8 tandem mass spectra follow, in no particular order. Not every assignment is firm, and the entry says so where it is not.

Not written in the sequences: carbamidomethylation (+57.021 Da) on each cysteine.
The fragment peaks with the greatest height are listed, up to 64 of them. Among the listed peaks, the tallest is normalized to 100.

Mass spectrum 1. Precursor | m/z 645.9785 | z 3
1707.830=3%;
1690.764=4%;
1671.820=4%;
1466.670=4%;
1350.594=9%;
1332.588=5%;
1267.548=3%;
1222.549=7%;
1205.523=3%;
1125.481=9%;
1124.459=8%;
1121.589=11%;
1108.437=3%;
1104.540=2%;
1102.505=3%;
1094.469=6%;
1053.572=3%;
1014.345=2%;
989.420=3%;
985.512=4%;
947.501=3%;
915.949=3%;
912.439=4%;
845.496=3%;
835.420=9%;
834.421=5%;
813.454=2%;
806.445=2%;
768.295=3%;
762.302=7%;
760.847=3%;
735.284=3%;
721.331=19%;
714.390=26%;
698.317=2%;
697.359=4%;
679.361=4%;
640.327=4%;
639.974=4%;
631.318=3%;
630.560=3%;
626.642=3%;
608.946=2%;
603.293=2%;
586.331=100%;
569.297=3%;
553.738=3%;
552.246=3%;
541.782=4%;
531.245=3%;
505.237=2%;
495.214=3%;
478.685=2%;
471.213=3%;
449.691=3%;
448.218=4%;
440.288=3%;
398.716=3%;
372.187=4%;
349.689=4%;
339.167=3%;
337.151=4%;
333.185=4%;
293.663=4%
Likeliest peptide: NLN[Ammonia-loss]EKDYELLCLDGTR
Reliability: long shot, 15%
Runners-up: N[Ammonia-loss]LNEKDYELLCLDGTR (long shot, 15%)
The fragments leave the site open.
Labelled peaks, taking the likeliest candidate:
y3: 333.185
y4: 448.218
y6: 721.331
y7: 834.421
y8: 947.501
b8: 989.420
b8²⁺: 495.214
b9: 1102.505
y14-H2O: 1690.764
parent-H2O³⁺: 639.974

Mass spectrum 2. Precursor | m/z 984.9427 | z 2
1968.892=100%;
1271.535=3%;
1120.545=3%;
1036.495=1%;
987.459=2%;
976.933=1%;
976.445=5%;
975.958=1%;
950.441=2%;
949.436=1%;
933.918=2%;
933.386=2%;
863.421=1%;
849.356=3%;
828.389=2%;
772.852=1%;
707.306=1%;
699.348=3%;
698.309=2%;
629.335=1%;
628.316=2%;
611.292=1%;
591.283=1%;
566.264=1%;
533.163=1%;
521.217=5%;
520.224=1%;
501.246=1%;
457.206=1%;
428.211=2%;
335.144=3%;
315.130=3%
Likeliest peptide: NEAIQAAHDAVAQEGQ[Deamidated]CR
Reliability: toss-up, 45%
Runners-up: NEAIQAAHDAVAQ[Deamidated]EGQCR (toss-up, 40%)
The fragments leave the site open.
Labelled peaks, taking the likeliest candidate:
y2: 335.144
y4: 521.217
y7: 849.356
y11: 1271.535
y13²⁺: 707.306
b3: 315.130
b4: 428.211
b9: 950.441
b11: 1120.545
y13-H2O²⁺: 698.309
parent-H2O²⁺: 975.958
parent-NH3²⁺: 976.445
parent: 1968.892

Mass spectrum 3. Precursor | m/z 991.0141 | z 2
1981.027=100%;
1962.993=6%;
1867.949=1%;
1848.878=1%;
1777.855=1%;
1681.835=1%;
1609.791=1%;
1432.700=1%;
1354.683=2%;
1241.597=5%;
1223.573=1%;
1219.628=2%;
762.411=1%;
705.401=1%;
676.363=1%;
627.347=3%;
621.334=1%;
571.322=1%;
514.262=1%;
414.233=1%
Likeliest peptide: ISVNNVLPVFDNLMQQK with a sodium ion in place of a proton (+21.982 Da); the site is not settled
Reliability: toss-up, 40%
Labelled peaks:
y10: 1241.597
y11: 1354.683
y14: 1681.835
y16: 1867.949
b4: 414.233
b6: 627.347
parent: 1981.027

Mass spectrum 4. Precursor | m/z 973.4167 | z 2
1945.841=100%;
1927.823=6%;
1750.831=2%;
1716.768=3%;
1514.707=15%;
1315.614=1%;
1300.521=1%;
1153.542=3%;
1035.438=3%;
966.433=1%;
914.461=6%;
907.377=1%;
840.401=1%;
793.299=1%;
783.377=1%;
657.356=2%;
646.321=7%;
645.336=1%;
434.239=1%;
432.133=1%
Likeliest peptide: NDSDPTYGQQGHPN[Deamidated]TWK
Reliability: very likely, 90%
Labelled peaks:
y3: 434.239
y5: 646.321
y6: 783.377
y7: 840.401
y10: 1153.542
y13: 1514.707
y15: 1716.768
b4: 432.133
b7: 793.299
b12: 1300.521
parent: 1945.841

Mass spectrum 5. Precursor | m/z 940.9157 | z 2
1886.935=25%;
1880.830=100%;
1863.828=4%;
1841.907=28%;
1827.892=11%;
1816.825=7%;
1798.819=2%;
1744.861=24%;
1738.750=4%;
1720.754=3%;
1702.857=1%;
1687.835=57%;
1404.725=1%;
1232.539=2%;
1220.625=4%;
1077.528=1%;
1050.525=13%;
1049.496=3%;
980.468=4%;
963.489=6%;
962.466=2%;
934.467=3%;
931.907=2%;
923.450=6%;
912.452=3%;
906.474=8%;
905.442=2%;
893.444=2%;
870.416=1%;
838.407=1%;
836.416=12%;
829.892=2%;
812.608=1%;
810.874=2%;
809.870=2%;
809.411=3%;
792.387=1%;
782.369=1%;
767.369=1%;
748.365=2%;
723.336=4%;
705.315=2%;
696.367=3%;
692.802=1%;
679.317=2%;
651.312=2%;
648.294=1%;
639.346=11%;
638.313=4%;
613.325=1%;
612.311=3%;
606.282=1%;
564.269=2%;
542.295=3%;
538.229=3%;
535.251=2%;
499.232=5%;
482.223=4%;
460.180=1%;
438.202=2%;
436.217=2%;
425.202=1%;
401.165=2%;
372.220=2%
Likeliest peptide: FDHVITNM[Oxidation]NNN[Deamidated]YEPR
Reliability: toss-up, 40%
Runners-up: FDHVITNM[Oxidation]N[Deamidated]NNYEPR (long shot, 5%); FDHVITNM[Oxidation]NN[Deamidated]NYEPR (long shot, 5%)
The fragments leave the site open.
Labelled peaks, taking the likeliest candidate:
y4: 564.269
y5: 679.317
y13²⁺: 809.870
b4: 499.232
b5: 612.311
parent-H2O²⁺: 931.907
parent: 1880.830

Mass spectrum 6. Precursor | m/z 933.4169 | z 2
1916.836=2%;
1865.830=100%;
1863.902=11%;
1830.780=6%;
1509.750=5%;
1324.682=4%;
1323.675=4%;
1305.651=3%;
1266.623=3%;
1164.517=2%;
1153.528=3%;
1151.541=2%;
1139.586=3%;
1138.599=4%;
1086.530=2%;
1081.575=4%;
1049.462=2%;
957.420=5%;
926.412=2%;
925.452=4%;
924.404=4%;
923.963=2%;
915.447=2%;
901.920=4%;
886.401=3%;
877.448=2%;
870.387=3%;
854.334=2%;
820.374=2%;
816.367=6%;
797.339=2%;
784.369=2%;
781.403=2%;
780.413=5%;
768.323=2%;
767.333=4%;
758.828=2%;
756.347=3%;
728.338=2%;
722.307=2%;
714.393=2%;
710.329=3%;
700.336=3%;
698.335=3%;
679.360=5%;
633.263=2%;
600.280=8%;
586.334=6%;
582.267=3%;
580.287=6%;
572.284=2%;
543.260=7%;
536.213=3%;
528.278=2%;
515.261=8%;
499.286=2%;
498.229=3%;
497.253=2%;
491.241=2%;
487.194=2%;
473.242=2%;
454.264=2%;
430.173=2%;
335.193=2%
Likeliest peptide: AYWDIM[Oxidation]ISNHQNSN[Deamidated]R
Reliability: long shot, 25%
Runners-up: AYWDIM[Oxidation]ISNHQN[Deamidated]SNR (long shot, 20%); AYWDIM[Oxidation]ISNHQ[Deamidated]NSNR (long shot, 20%)
The fragments leave the site open.
Labelled peaks, taking the likeliest candidate:
y6: 756.347
y7: 870.387
y8: 957.420
y13²⁺: 816.367
b4: 536.213
y10-H2O²⁺: 600.280
y11-CH4SO: 1266.623
y13-CH4SO²⁺: 784.369
parent-H2O²⁺: 924.404
parent: 1865.830

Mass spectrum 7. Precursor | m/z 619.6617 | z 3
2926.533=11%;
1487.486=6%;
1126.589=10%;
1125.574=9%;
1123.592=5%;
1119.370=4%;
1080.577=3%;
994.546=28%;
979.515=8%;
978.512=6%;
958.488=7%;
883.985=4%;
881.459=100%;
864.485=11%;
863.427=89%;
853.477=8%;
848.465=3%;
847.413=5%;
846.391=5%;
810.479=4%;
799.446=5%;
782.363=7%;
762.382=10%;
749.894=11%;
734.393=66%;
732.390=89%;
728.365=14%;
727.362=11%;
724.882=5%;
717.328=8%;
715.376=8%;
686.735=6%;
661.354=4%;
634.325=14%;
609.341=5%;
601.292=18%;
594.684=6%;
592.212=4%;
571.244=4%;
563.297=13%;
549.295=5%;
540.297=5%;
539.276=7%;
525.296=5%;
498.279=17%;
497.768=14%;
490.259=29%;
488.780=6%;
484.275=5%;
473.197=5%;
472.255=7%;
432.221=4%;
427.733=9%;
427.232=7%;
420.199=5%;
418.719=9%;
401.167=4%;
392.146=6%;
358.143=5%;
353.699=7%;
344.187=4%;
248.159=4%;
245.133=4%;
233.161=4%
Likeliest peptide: FN[Deamidated]KPFVFLMIEQNTK
Reliability: likely, 70%
Labelled peaks:
y2: 248.159
y4: 490.259
y6: 732.390
y7: 863.427
y7²⁺: 432.221
y9: 1123.592
b6: 734.393
b7: 881.459
b8: 994.546
b8²⁺: 497.768
b9: 1125.574
b9²⁺: 563.297
y3-H2O: 344.187
y4-H2O: 472.255
y5-H2O: 601.292
y6-NH3: 715.376
y7-NH3: 846.391
y8-H2O: 958.488
y12-H2O²⁺: 724.882
b14-NH3²⁺: 847.413
LM internal: 245.133
EQNT internal: 473.197

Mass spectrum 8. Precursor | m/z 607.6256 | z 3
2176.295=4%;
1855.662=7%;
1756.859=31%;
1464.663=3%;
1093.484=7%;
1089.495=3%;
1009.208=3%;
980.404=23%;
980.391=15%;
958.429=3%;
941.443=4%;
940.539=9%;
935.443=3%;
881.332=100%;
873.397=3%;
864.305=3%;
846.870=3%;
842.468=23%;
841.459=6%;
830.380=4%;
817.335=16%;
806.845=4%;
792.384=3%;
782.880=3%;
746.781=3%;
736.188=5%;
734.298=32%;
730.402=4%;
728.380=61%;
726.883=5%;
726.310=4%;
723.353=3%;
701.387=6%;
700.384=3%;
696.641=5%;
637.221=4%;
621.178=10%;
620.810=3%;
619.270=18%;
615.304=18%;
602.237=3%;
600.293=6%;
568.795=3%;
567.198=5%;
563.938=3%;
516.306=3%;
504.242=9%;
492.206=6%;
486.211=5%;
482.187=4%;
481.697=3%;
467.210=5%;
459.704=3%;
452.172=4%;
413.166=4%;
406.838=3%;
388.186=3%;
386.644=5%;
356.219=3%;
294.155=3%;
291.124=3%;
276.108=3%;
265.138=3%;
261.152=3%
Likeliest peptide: KLEDEILVM[Oxidation]DDQN[Deamidated]NK
Reliability: toss-up, 60%
Runners-up: KLEDEILVM[Oxidation]DDQNN[Deamidated]K (long shot, 25%); KLEDEILVM[Oxidation]DDQ[Deamidated]NNK (long shot, 10%)
The fragments leave the site open.
Labelled peaks, taking the likeliest candidate:
y2: 261.152
y4: 504.242
y5: 619.270
y6: 734.298
y7: 881.332
y8: 980.404
y9: 1093.484
y14²⁺: 846.870
b5: 615.304
b6: 728.380
b7: 841.459
b8: 940.539
b12²⁺: 723.353
y5-NH3: 602.237
y7-CH4SO: 817.335
y7-NH3: 864.305
y8-H2O²⁺: 481.697
y8-NH3²⁺: 482.187
EIL internal: 356.219

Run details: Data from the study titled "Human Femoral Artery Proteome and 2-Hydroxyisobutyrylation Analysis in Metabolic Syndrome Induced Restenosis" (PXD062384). The sample originates from Homo sapiens. Digestion was done with trypsin. MS/MS acquired on timsTOF Pro. Fragment m/z values are singly charged equivalents where a charge could be assigned, and as recorded otherwise.